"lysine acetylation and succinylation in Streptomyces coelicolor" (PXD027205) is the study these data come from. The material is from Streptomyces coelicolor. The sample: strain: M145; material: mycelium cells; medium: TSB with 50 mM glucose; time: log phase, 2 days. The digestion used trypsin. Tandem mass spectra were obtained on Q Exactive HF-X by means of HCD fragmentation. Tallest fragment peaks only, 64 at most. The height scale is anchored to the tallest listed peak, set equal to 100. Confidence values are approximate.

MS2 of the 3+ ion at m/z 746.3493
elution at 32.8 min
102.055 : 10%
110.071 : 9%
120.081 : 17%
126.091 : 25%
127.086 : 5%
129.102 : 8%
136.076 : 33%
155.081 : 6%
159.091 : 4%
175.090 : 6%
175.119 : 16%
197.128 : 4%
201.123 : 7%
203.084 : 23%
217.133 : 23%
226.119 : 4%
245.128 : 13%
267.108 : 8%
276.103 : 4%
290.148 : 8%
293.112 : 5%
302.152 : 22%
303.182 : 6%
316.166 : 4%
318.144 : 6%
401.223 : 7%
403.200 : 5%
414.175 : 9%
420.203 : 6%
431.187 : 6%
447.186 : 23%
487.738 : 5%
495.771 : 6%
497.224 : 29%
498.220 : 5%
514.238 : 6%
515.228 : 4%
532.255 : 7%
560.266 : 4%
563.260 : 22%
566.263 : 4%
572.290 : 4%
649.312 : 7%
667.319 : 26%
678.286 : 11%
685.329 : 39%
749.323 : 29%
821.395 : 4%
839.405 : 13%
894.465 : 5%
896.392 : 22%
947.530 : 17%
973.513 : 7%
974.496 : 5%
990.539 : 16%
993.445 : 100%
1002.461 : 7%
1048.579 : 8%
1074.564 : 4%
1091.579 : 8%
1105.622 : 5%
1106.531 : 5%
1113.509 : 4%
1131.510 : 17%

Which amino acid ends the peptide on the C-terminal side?
R (arginine).

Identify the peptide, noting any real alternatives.
EHFTK(+42.01)PGYEIPFADMQER
Confidence in the match: very high, 99%

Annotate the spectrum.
{"175.119": "y1", "563.260": "y4", "678.286": "y5", "749.323": "y6", "896.392": "y7", "993.445": "y8", "497.224": "y8^2", "1106.531": "y9", "267.108": "b2", "414.175": "b3", "515.228": "b4", "685.329": "b5", "839.405": "b7", "420.203": "b7^2", "1002.461": "b8", "1131.510": "b9", "566.263": "b9^2", "667.319": "b5-18", "821.395": "b7-18", "102.055": "a1", "127.086": "internal PG-28", "155.081": "internal PG", "217.133": "internal PF-28", "245.128": "internal PF", "293.112": "internal YE", "316.166": "internal PFA", "318.144": "internal PGY", "447.186": "internal PGYE", "560.266": "internal PGYEI", "110.071": "immonium H", "120.081": "immonium F", "126.091": "immonium K(ac)-17", "136.076": "immonium Y"}

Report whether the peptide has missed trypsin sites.
It has none.

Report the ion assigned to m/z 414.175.
The m/z 414.175 peak is b3, meaning the first 3 residues (EHF), charge 1+.